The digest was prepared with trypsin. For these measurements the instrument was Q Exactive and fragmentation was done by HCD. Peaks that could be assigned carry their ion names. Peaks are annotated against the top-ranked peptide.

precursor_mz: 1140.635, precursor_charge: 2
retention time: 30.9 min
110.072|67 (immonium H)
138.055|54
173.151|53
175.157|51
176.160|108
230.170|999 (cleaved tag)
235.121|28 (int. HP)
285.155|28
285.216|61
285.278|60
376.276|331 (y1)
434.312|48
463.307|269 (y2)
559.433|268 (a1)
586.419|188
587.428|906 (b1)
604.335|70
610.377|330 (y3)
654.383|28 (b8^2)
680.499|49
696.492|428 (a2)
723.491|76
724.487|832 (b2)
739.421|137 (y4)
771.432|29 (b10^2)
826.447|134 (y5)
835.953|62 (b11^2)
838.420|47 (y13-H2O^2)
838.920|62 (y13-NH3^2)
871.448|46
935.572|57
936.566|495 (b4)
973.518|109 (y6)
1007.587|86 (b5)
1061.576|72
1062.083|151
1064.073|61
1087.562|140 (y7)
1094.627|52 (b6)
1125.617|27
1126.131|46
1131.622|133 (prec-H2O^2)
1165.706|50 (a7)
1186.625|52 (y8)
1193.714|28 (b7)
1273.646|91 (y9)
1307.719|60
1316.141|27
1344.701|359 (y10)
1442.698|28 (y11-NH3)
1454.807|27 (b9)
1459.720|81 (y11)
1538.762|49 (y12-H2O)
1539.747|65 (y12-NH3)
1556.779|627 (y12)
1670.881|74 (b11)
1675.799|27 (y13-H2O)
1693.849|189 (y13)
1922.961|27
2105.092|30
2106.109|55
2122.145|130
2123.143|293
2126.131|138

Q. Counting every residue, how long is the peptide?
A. 14 amino acid residues.

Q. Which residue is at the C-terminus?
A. That is lysine (K).

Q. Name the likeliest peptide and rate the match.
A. [+229.1629]-K[+229.1629]HPDASVNFSEFSK[+229.1629] 99%

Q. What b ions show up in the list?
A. b1, b2, b4, b5, b6, b7, b8, b9, b10 and b11.

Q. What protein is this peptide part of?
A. High mobility group protein B1 (HMGB1, P09429), residues 30 to 43.